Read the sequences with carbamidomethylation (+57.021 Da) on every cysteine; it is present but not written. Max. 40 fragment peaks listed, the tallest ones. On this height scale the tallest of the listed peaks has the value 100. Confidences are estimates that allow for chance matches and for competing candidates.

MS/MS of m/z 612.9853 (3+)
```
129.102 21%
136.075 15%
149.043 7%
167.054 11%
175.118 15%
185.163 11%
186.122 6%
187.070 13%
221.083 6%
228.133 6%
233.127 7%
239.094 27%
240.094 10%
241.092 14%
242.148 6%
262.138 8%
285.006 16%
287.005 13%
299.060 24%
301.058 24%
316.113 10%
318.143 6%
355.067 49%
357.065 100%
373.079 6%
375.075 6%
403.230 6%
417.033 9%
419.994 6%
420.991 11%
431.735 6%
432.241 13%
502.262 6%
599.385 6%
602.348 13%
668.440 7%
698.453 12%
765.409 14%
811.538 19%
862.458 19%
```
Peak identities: 129.102 (y1-H2O) | 136.075 (immonium Y) | 186.122 (b2) | 262.138 (y2) | 431.735 (y8++) | 432.241 (y4) | 602.348 (y6) | 765.409 (y7) | 862.458 (y8)
ID: GKTEGQLNFPYGIAVDK
Est. probability: 90%
Modified residues: none | Elemental formula: C83H129N21O26 | Cleavages seen: 6 of 16 | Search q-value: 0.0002 | Protein: Putative NHL repeat protein (NITMOv2_1342, A0A0K2G9Z7) | Protein positions: 404-420 | Neutral mass: 1835.934 Da | Residues the ladder does not order: G1-K2, T3-F9, G12-I13, A14-V15, D16-K17

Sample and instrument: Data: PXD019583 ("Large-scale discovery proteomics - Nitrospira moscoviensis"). Species of origin: Nitrospira moscoviensis. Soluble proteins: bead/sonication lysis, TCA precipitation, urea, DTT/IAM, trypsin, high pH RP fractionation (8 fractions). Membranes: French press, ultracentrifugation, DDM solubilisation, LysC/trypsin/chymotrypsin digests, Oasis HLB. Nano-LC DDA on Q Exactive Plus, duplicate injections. Experimental condition: run type: fraction series; strain: M-1; genome: NZ_CP011801.1; material: cells; medium: NOB mineral salts medium with nitrite; setting: membrane bioreactor, steady state; extract: soluble protein fraction, high pH reversed-phase fractionated; fraction: high pH fraction 5. Proteins were cut into peptides with trypsin.